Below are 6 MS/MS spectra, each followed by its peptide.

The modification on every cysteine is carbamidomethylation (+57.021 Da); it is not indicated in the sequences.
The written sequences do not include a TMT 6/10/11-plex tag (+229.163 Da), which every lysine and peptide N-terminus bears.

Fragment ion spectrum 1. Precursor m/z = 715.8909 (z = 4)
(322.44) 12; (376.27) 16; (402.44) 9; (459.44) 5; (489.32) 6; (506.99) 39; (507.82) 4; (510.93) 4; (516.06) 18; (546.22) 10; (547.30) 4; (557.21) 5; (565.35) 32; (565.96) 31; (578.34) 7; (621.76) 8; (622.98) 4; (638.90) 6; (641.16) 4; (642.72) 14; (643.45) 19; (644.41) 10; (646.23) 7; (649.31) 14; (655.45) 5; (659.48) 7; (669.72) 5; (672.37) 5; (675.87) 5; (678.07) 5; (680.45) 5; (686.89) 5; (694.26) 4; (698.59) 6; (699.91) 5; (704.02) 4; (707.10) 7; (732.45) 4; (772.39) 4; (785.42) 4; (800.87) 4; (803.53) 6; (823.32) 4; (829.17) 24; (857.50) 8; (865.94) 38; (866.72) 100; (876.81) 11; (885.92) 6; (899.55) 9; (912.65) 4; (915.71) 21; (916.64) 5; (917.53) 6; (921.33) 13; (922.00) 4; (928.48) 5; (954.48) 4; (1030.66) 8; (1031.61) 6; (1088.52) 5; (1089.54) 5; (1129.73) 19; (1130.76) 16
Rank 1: AIVTTDSLVPEVESVASECPGLK with an M+1 precursor [fairly confident]
Chemical formula: C119[13C]8H213N27[15N]2O42S; Calculated mass: 2858.5353 Da; Bonds covered: 8 of 22; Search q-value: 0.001
Annotated peaks:
(322.44) 12 [y4++]; (376.27) 16 [y1]; (402.44) 9 [y5++]; (459.44) 5 [unassigned]; (489.32) 6 [y2]; (506.99) 39 [unassigned]; (507.82) 4 [unassigned]; (510.93) 4 [unassigned]; (516.06) 18 [b8++]; (546.22) 10 [y3 or y8++]; (547.30) 4 [unassigned]; (557.21) 5 [unassigned]; (565.35) 32 [b9++]; (565.96) 31 [unassigned]; (578.34) 7 [unassigned]; (621.76) 8 [unassigned]; (622.98) 4 [unassigned]; (638.90) 6 [unassigned]; (641.16) 4 [unassigned]; (642.72) 14 [unassigned]; (643.45) 19 [y4]; (644.41) 10 [y4 iso1]; (646.23) 7 [unassigned]; (649.31) 14 [unassigned]; (655.45) 5 [unassigned]; (659.48) 7 [unassigned]; (669.72) 5 [unassigned]; (672.37) 5 [unassigned]; (675.87) 5 [unassigned]; (678.07) 5 [unassigned]; (680.45) 5 [unassigned]; (686.89) 5 [unassigned]; (694.26) 4 [unassigned]; (698.59) 6 [unassigned]; (699.91) 5 [unassigned]; (704.02) 4 [unassigned]; (707.10) 7 [unassigned]; (732.45) 4 [unassigned]; (772.39) 4 [unassigned]; (785.42) 4 [y5-H2O]; (800.87) 4 [unassigned]; (803.53) 6 [y5]; (823.32) 4 [unassigned]; (829.17) 24 [unassigned]; (857.50) 8 [unassigned]; (865.94) 38 [y14++]; (866.72) 100 [unassigned]; (876.81) 11 [unassigned]; (885.92) 6 [unassigned]; (899.55) 9 [b7-H2O]; (912.65) 4 [unassigned]; (915.71) 21 [y15++]; (916.64) 5 [unassigned]; (917.53) 6 [b7]; (921.33) 13 [b16++]; (922.00) 4 [unassigned]; (928.48) 5 [unassigned]; (954.48) 4 [unassigned]; (1030.66) 8 [b8]; (1031.61) 6 [b8 iso1]; (1088.52) 5 [unassigned]; (1089.54) 5 [unassigned]; (1129.73) 19 [b9]; (1130.76) 16 [b9 iso1]

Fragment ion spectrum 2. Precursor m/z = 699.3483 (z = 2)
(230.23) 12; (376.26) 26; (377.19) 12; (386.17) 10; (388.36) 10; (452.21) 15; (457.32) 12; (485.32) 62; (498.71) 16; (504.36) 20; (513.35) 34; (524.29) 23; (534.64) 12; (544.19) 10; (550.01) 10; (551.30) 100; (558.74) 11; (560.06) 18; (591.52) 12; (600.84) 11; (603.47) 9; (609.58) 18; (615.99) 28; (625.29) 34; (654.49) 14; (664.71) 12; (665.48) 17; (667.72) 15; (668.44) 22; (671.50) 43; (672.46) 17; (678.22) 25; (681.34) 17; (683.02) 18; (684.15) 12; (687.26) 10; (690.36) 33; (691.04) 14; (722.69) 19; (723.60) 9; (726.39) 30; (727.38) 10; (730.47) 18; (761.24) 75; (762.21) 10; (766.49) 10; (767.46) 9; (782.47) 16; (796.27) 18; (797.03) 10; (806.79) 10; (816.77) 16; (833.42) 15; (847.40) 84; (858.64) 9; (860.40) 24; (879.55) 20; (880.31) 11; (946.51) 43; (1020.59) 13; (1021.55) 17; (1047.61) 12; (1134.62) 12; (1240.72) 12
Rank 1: SAYPGQITSNM [confident]
Chemical formula: C57[13C]4H97N14[15N]O20S; Calculated mass: 1396.6860 Da; Bonds covered: 6 of 10; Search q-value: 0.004; Organism: Bos taurus
Annotated peaks:
(230.23) 12 [unassigned]; (376.26) 26 [unassigned]; (377.19) 12 [unassigned]; (386.17) 10 [unassigned]; (388.36) 10 [b2]; (452.21) 15 [y4]; (457.32) 12 [unassigned]; (485.32) 62 [unassigned]; (498.71) 16 [unassigned]; (504.36) 20 [unassigned]; (513.35) 34 [unassigned]; (524.29) 23 [unassigned]; (534.64) 12 [unassigned]; (544.19) 10 [unassigned]; (550.01) 10 [unassigned]; (551.30) 100 [b3]; (558.74) 11 [unassigned]; (560.06) 18 [unassigned]; (591.52) 12 [unassigned]; (600.84) 11 [unassigned]; (603.47) 9 [unassigned]; (609.58) 18 [unassigned]; (615.99) 28 [unassigned]; (625.29) 34 [unassigned]; (654.49) 14 [unassigned]; (664.71) 12 [unassigned]; (665.48) 17 [unassigned]; (667.72) 15 [unassigned]; (668.44) 22 [unassigned]; (671.50) 43 [unassigned]; (672.46) 17 [unassigned]; (678.22) 25 [unassigned]; (681.34) 17 [unassigned]; (683.02) 18 [unassigned]; (684.15) 12 [unassigned]; (687.26) 10 [unassigned]; (690.36) 33 [precursor-H2O++]; (691.04) 14 [unassigned]; (722.69) 19 [unassigned]; (723.60) 9 [unassigned]; (726.39) 30 [unassigned]; (727.38) 10 [unassigned]; (730.47) 18 [unassigned]; (761.24) 75 [unassigned]; (762.21) 10 [unassigned]; (766.49) 10 [unassigned]; (767.46) 9 [unassigned]; (782.47) 16 [unassigned]; (796.27) 18 [unassigned]; (797.03) 10 [unassigned]; (806.79) 10 [unassigned]; (816.77) 16 [unassigned]; (833.42) 15 [b6]; (847.40) 84 [y8]; (858.64) 9 [unassigned]; (860.40) 24 [unassigned]; (879.55) 20 [unassigned]; (880.31) 11 [unassigned]; (946.51) 43 [b7]; (1020.59) 13 [unassigned]; (1021.55) 17 [unassigned]; (1047.61) 12 [b8]; (1134.62) 12 [b9]; (1240.72) 12 [unassigned]

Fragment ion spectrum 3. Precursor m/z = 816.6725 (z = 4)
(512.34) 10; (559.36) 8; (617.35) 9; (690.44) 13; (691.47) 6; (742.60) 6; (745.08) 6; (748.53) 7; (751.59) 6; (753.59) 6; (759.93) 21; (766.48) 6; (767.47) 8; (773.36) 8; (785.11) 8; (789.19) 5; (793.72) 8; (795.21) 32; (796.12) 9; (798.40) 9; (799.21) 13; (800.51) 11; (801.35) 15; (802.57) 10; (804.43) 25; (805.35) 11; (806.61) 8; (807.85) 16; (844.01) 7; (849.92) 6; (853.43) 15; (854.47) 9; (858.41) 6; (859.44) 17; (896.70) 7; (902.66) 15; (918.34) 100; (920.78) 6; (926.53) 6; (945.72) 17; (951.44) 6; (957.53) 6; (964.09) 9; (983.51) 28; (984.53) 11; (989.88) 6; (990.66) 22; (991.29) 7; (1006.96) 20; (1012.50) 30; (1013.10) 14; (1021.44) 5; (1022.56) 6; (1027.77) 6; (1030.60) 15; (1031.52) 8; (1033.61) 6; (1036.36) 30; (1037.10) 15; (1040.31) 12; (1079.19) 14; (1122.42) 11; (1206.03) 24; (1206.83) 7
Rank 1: TVEMYPAYTEEELKRFEEELAAR with an M+1 precursor [confident]
Chemical formula: C140[13C]8H230N32[15N]2O46S; Calculated mass: 3261.6633 Da; Bonds covered: 6 of 22; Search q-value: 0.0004; Organism: Rattus norvegicus
Annotated peaks:
(512.34) 10 [unassigned]; (559.36) 8 [y5 or b3]; (617.35) 9 [y13+++]; (690.44) 13 [b4]; (691.47) 6 [b4 iso1]; (742.60) 6 [unassigned]; (745.08) 6 [unassigned]; (748.53) 7 [unassigned]; (751.59) 6 [unassigned]; (753.59) 6 [unassigned]; (759.93) 21 [unassigned]; (766.48) 6 [unassigned]; (767.47) 8 [unassigned]; (773.36) 8 [unassigned]; (785.11) 8 [unassigned]; (789.19) 5 [unassigned]; (793.72) 8 [unassigned]; (795.21) 32 [unassigned]; (796.12) 9 [unassigned]; (798.40) 9 [unassigned]; (799.21) 13 [unassigned]; (800.51) 11 [unassigned]; (801.35) 15 [unassigned]; (802.57) 10 [unassigned]; (804.43) 25 [y18+++]; (805.35) 11 [unassigned]; (806.61) 8 [unassigned]; (807.85) 16 [unassigned]; (844.01) 7 [unassigned]; (849.92) 6 [unassigned]; (853.43) 15 [b5]; (854.47) 9 [b5 iso1]; (858.41) 6 [unassigned]; (859.44) 17 [b17+++]; (896.70) 7 [unassigned]; (902.66) 15 [unassigned]; (918.34) 100 [unassigned]; (920.78) 6 [unassigned]; (926.53) 6 [unassigned]; (945.72) 17 [unassigned]; (951.44) 6 [unassigned]; (957.53) 6 [unassigned]; (964.09) 9 [unassigned]; (983.51) 28 [unassigned]; (984.53) 11 [unassigned]; (989.88) 6 [unassigned]; (990.66) 22 [unassigned]; (991.29) 7 [unassigned]; (1006.96) 20 [unassigned]; (1012.50) 30 [unassigned]; (1013.10) 14 [unassigned]; (1021.44) 5 [b7]; (1022.56) 6 [unassigned]; (1027.77) 6 [unassigned]; (1030.60) 15 [unassigned]; (1031.52) 8 [unassigned]; (1033.61) 6 [unassigned]; (1036.36) 30 [unassigned]; (1037.10) 15 [unassigned]; (1040.31) 12 [y15++]; (1079.19) 14 [unassigned]; (1122.42) 11 [unassigned]; (1206.03) 24 [y18++]; (1206.83) 7 [unassigned]

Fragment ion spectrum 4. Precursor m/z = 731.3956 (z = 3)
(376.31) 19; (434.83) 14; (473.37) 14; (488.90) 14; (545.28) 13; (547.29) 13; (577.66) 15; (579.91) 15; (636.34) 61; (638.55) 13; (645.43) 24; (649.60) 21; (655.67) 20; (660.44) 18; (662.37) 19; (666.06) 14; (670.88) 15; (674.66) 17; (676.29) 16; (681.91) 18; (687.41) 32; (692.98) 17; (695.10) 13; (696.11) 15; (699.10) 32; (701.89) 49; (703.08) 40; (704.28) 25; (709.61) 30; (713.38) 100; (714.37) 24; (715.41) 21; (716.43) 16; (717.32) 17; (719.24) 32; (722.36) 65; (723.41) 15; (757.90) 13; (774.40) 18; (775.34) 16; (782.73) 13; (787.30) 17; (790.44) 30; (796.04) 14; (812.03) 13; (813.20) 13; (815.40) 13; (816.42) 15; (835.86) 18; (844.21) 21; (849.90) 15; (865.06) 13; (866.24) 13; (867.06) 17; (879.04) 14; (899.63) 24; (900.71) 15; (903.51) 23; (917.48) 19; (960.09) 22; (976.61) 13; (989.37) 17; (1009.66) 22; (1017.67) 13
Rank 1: IGIQDGYLSLLQDSGEVR [fairly confident]
Chemical formula: C93[13C]4H159N24[15N]O32; Calculated mass: 2191.1688 Da; Bonds covered: 9 of 17; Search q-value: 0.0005
Annotated peaks:
(376.31) 19 [unassigned]; (434.83) 14 [unassigned]; (473.37) 14 [unassigned]; (488.90) 14 [unassigned]; (545.28) 13 [unassigned]; (547.29) 13 [y5]; (577.66) 15 [unassigned]; (579.91) 15 [unassigned]; (636.34) 61 [b10-H2O++]; (638.55) 13 [unassigned]; (645.43) 24 [b10++ or y6-NH3]; (649.60) 21 [unassigned]; (655.67) 20 [unassigned]; (660.44) 18 [unassigned]; (662.37) 19 [y6]; (666.06) 14 [unassigned]; (670.88) 15 [unassigned]; (674.66) 17 [unassigned]; (676.29) 16 [unassigned]; (681.91) 18 [unassigned]; (687.41) 32 [unassigned]; (692.98) 17 [unassigned]; (695.10) 13 [unassigned]; (696.11) 15 [unassigned]; (699.10) 32 [unassigned]; (701.89) 49 [b11++]; (703.08) 40 [unassigned]; (704.28) 25 [unassigned]; (709.61) 30 [unassigned]; (713.38) 100 [unassigned]; (714.37) 24 [unassigned]; (715.41) 21 [unassigned]; (716.43) 16 [unassigned]; (717.32) 17 [unassigned]; (719.24) 32 [y13++]; (722.36) 65 [unassigned]; (723.41) 15 [unassigned]; (757.90) 13 [unassigned]; (774.40) 18 [unassigned]; (775.34) 16 [unassigned]; (782.73) 13 [unassigned]; (787.30) 17 [unassigned]; (790.44) 30 [y7]; (796.04) 14 [unassigned]; (812.03) 13 [unassigned]; (813.20) 13 [unassigned]; (815.40) 13 [unassigned]; (816.42) 15 [unassigned]; (835.86) 18 [unassigned]; (844.21) 21 [unassigned]; (849.90) 15 [unassigned]; (865.06) 13 [unassigned]; (866.24) 13 [unassigned]; (867.06) 17 [b14++]; (879.04) 14 [unassigned]; (899.63) 24 [unassigned]; (900.71) 15 [unassigned]; (903.51) 23 [y8]; (917.48) 19 [unassigned]; (960.09) 22 [b16++]; (976.61) 13 [b7]; (989.37) 17 [unassigned]; (1009.66) 22 [b17++]; (1017.67) 13 [unassigned]

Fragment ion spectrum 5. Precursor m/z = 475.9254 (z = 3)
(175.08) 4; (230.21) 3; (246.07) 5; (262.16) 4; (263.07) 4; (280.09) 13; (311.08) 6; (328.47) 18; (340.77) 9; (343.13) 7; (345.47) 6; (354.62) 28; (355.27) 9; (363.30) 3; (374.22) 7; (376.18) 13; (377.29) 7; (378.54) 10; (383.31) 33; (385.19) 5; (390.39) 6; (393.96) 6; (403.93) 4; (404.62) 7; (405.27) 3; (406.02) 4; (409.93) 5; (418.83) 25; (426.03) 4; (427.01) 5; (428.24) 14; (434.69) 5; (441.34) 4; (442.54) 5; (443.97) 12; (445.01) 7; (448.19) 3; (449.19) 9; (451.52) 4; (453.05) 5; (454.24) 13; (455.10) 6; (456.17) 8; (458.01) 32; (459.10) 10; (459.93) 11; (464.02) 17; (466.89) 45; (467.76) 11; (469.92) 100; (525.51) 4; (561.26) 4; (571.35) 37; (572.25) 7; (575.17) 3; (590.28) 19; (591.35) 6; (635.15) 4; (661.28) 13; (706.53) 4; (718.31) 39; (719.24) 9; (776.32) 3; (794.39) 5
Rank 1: LLDHGADVNSR [confident]
Chemical formula: C57[13C]4H101N18[15N]O20; Calculated mass: 1424.7575 Da; Bonds covered: 7 of 10; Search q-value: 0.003; Organism: Rattus norvegicus
Annotated peaks:
(175.08) 4 [y1]; (230.21) 3 [unassigned]; (246.07) 5 [unassigned]; (262.16) 4 [y2]; (263.07) 4 [unassigned]; (280.09) 13 [unassigned]; (311.08) 6 [unassigned]; (328.47) 18 [unassigned]; (340.77) 9 [unassigned]; (343.13) 7 [unassigned]; (345.47) 6 [unassigned]; (354.62) 28 [b4++]; (355.27) 9 [unassigned]; (363.30) 3 [unassigned]; (374.22) 7 [unassigned]; (376.18) 13 [y3]; (377.29) 7 [unassigned]; (378.54) 10 [unassigned]; (383.31) 33 [b5++]; (385.19) 5 [unassigned]; (390.39) 6 [unassigned]; (393.96) 6 [unassigned]; (403.93) 4 [unassigned]; (404.62) 7 [unassigned]; (405.27) 3 [unassigned]; (406.02) 4 [unassigned]; (409.93) 5 [unassigned]; (418.83) 25 [b6++]; (426.03) 4 [unassigned]; (427.01) 5 [unassigned]; (428.24) 14 [y8++ or a2]; (434.69) 5 [unassigned]; (441.34) 4 [unassigned]; (442.54) 5 [unassigned]; (443.97) 12 [unassigned]; (445.01) 7 [unassigned]; (448.19) 3 [unassigned]; (449.19) 9 [unassigned]; (451.52) 4 [unassigned]; (453.05) 5 [unassigned]; (454.24) 13 [unassigned]; (455.10) 6 [unassigned]; (456.17) 8 [unassigned]; (458.01) 32 [unassigned]; (459.10) 10 [unassigned]; (459.93) 11 [unassigned]; (464.02) 17 [unassigned]; (466.89) 45 [unassigned]; (467.76) 11 [unassigned]; (469.92) 100 [precursor-H2O+++]; (525.51) 4 [unassigned]; (561.26) 4 [unassigned]; (571.35) 37 [b3]; (572.25) 7 [unassigned]; (575.17) 3 [unassigned]; (590.28) 19 [y5]; (591.35) 6 [y5 iso1]; (635.15) 4 [unassigned]; (661.28) 13 [y6]; (706.53) 4 [unassigned]; (718.31) 39 [y7]; (719.24) 9 [y7 iso1]; (776.32) 3 [unassigned]; (794.39) 5 [unassigned]

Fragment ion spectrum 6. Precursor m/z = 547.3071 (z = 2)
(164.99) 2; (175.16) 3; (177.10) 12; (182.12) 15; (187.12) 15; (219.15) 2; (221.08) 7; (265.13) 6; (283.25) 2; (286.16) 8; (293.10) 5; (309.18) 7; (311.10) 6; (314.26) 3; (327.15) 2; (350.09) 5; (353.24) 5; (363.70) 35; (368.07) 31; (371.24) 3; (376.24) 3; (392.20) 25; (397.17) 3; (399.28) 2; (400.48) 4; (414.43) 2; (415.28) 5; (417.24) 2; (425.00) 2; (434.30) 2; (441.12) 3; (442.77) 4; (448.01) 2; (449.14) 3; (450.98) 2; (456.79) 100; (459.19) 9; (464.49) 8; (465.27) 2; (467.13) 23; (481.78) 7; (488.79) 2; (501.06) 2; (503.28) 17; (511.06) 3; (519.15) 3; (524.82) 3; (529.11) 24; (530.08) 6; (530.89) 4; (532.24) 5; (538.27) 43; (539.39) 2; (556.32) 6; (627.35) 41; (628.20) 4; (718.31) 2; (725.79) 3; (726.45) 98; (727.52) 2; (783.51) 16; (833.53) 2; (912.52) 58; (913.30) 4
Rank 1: LNVAVGEY [confident]
Chemical formula: C47[13C]4H81N10[15N]O15; Calculated mass: 1092.6018 Da; Bonds covered: 5 of 7; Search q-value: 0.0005; Organism: Rattus norvegicus
Annotated peaks:
(164.99) 2 [unassigned]; (175.16) 3 [unassigned]; (177.10) 12 [unassigned]; (182.12) 15 [y1]; (187.12) 15 [unassigned]; (219.15) 2 [unassigned]; (221.08) 7 [unassigned]; (265.13) 6 [unassigned]; (283.25) 2 [unassigned]; (286.16) 8 [unassigned]; (293.10) 5 [y2-H2O]; (309.18) 7 [unassigned]; (311.10) 6 [y2]; (314.26) 3 [unassigned]; (327.15) 2 [unassigned]; (350.09) 5 [y3-H2O]; (353.24) 5 [unassigned]; (363.70) 35 [unassigned]; (368.07) 31 [y3]; (371.24) 3 [unassigned]; (376.24) 3 [unassigned]; (392.20) 25 [unassigned]; (397.17) 3 [unassigned]; (399.28) 2 [unassigned]; (400.48) 4 [unassigned]; (414.43) 2 [unassigned]; (415.28) 5 [unassigned]; (417.24) 2 [unassigned]; (425.00) 2 [unassigned]; (434.30) 2 [unassigned]; (441.12) 3 [unassigned]; (442.77) 4 [unassigned]; (448.01) 2 [unassigned]; (449.14) 3 [y4-H2O]; (450.98) 2 [unassigned]; (456.79) 100 [unassigned]; (459.19) 9 [unassigned]; (464.49) 8 [unassigned]; (465.27) 2 [unassigned]; (467.13) 23 [y4]; (481.78) 7 [unassigned]; (488.79) 2 [unassigned]; (501.06) 2 [unassigned]; (503.28) 17 [unassigned]; (511.06) 3 [unassigned]; (519.15) 3 [unassigned]; (524.82) 3 [unassigned]; (529.11) 24 [unassigned]; (530.08) 6 [unassigned]; (530.89) 4 [unassigned]; (532.24) 5 [unassigned]; (538.27) 43 [unassigned]; (539.39) 2 [unassigned]; (556.32) 6 [b3]; (627.35) 41 [b4]; (628.20) 4 [b4 iso1]; (718.31) 2 [unassigned]; (725.79) 3 [unassigned]; (726.45) 98 [b5]; (727.52) 2 [b5 iso1]; (783.51) 16 [b6]; (833.53) 2 [unassigned]; (912.52) 58 [b7]; (913.30) 4 [unassigned]

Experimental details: Organism of origin: Rattus norvegicus. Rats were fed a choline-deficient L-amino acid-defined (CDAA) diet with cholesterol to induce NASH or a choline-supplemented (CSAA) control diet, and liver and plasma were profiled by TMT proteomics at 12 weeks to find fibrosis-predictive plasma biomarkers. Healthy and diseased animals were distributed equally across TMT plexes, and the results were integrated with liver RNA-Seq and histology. Sample conditions: strain: Han Wistar (RjHan:WI); time: 12 weeks on diet; diet: CDAA and CSAA animals mixed in one TMT plex. Digestion was done with trypsin. Setup: Orbitrap Fusion Lumos, CID. Fragment m/z values are accurate only to about 0.5.